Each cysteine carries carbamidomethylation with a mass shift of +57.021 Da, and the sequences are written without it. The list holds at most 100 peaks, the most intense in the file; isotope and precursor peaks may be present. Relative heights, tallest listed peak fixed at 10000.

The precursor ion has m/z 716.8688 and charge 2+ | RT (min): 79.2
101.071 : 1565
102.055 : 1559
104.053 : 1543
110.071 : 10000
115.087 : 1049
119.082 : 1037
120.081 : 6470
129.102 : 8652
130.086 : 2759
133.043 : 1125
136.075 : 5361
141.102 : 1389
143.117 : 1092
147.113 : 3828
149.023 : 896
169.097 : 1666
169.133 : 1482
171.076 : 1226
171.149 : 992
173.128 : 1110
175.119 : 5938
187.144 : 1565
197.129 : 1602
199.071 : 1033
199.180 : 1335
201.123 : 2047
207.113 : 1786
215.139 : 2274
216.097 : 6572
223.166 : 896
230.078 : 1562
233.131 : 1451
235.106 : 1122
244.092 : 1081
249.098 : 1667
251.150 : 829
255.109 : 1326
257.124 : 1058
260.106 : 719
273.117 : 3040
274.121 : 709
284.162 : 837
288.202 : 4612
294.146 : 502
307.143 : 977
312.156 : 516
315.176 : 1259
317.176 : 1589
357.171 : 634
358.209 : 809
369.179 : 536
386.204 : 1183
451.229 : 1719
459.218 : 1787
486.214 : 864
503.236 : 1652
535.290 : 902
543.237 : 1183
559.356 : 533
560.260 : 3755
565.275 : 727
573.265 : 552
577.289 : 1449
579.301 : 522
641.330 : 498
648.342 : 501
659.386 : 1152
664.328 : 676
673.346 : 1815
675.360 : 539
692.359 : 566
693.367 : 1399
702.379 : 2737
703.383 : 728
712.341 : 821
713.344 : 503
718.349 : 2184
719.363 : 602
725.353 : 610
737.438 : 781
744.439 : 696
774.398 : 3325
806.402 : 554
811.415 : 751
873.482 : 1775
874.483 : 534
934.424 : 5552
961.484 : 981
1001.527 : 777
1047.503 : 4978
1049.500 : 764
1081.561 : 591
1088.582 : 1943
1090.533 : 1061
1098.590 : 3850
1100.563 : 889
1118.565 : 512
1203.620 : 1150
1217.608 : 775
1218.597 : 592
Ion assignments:
175.119  y1
719.363  y6
961.484  y8
1090.533  y9
1203.620  y10
101.071  imm Q
102.055  imm E
Leading candidate: TQLEELNESITR
Estimated probability: 0.70
Close rivals: none of these, 0.30

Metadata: The biological material was derived from Schistosoma mansoni. The sample: material: male posterior third (back end); time: adult, 45 days after mouse infection; sex: male. Protease for the digest: trypsin.